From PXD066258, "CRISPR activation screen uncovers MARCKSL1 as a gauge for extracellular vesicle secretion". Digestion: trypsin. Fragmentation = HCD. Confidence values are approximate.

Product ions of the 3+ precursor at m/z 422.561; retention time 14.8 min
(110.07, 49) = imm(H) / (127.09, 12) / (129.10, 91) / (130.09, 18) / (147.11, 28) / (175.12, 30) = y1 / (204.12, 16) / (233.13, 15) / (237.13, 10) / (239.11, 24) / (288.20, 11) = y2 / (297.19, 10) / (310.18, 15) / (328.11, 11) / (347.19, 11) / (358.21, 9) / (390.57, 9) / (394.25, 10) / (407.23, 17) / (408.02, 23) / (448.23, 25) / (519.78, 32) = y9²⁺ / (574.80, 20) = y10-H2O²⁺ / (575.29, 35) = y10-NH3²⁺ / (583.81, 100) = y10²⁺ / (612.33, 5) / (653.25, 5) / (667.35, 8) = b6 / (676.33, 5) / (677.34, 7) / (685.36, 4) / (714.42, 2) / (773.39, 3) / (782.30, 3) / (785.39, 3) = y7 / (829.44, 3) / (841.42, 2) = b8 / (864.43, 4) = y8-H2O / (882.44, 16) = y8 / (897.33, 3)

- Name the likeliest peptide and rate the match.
  1) VQRPGESSHLR	0.99

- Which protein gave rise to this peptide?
  Myotubularin-related protein 5 (SBF1, O95248), residues 490 to 500.